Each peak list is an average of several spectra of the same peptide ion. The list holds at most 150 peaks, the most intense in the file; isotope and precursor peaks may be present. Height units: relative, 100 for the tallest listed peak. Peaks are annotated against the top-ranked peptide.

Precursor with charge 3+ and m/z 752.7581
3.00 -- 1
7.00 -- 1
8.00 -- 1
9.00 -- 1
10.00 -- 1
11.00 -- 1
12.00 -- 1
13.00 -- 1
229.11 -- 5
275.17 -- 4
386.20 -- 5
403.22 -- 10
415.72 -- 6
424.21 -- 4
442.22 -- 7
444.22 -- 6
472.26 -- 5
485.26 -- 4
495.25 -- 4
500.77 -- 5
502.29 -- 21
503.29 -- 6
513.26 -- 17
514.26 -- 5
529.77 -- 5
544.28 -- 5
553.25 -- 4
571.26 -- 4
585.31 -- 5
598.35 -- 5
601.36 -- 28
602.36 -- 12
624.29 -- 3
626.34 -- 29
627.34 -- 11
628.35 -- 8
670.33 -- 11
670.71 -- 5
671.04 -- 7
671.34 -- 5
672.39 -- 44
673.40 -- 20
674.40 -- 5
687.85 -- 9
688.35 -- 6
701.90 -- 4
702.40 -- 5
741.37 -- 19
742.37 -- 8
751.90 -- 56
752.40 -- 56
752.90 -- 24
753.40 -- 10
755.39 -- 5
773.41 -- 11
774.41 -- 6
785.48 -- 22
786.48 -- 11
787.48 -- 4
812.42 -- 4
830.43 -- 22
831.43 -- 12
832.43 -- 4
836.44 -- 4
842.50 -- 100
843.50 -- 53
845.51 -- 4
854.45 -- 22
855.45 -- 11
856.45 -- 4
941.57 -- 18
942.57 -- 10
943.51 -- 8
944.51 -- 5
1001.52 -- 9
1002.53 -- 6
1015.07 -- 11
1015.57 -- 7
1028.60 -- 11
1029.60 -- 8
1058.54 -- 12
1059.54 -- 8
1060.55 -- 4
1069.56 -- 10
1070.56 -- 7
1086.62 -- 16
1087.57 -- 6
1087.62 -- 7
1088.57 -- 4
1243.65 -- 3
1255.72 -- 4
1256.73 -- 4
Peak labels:
| m/z | ion |
|---|---|
| 275.17 | y3 |
| 403.22 | y4 |
| 502.29 | y5 |
| 601.36 | y6 |
| 672.39 | y7 |
| 785.48 | y8 |
| 842.50 | y9 |
| 941.57 | y10 |
| 1028.60 | y11 |
| 1255.72 | y14 |
| 701.90 | y15++ |
| 229.11 | b2 |
| 571.26 | b6 |
| 670.33 | b7 |
| 741.37 | b8 |
| 854.45 | b9 |
| 1001.52 | b10 |
| 1058.54 | b11 |
| 386.20 | y4-NH3 |
| 485.26 | y5-NH3 |
| 553.25 | b6-H2O |
| 836.44 | b9-H2O |
| 442.22 | int(PGSTV) |
| 513.26 | int(PGSTVA) |
| 503.29 | y5 M+1 |
| 514.26 | int(PGSTVA) M+1 |
| 602.36 | y6 M+1 |
| 671.34 | b7 M+1 |
| 673.40 | y7 M+1 |
| 674.40 | y7 M+2 |
| 702.40 | y15++ M+1 |
| 742.37 | b8 M+1 |
| 786.48 | y8 M+1 |
| 787.48 | y8 M+2 |
| 843.50 | y9 M+1 |
| 855.45 | b9 M+1 |
| 856.45 | b9 M+2 |
| 942.57 | y10 M+1 |
| 1002.53 | b10 M+1 |
| 1029.60 | y11 M+1 |
| 1059.54 | b11 M+1 |
| 1060.55 | b11 M+2 |
| 1256.73 | y14 M+1 |
Matches:
  VEPGSTVAIFGLGSVGLAVVQGAK, probability 0.99
Modified residues: none | Molecular formula: C102H170N26O31 | Calculated mass: 2255.2525 Da | Intensity explained: 57% | Residues whose order the peaks leave open: V1-E2, P3-T6, L12-G13, G22-K24

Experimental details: Taxonomy: Zea mays. MS/MS fragmentation: CID.